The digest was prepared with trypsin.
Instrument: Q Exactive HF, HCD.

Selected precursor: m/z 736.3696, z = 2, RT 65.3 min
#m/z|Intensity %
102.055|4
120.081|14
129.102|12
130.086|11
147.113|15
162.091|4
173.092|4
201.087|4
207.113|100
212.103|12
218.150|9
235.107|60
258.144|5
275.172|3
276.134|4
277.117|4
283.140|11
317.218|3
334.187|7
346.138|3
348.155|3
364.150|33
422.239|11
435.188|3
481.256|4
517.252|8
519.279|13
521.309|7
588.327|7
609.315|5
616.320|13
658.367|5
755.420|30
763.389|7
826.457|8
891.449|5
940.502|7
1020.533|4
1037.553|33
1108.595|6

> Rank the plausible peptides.
SFEAPNAPHVFQK, high, 99%

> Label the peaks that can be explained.
102.055 is immonium E; 120.081 is immonium F; 129.102 is y1-H2O+; 130.086 is y1-NH3+; 147.113 is y1+; 173.092 is int(EA-CO); 201.087 is int(EA); 207.113 is a2+; 212.103 is int(PN); 235.107 is b2+; 258.144 is y2-NH3+; 275.172 is y2+; 276.134 is int(FQ); 277.117 is int(FE); 283.140 is int(APN); 334.187 is int(PHV); 346.138 is b3-H2O+; 348.155 is int(FEA); 364.150 is b3+; 422.239 is y3+; 435.188 is b4+; 481.256 is int(PHVF); 517.252 is int(PNAPH); 519.279 is y9++; 521.309 is y4+; 609.315 is int(PHVFQ); 616.320 is int(PNAPHV); 658.367 is y5+; 755.420 is y6+; 826.457 is y7+; 940.502 is y8+; 1020.533 is y9-NH3+; 1037.553 is y9+; 1108.595 is y10+

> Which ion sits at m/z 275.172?
The m/z 275.172 peak is y2+, meaning the last 2 residues (QK), charge 1+.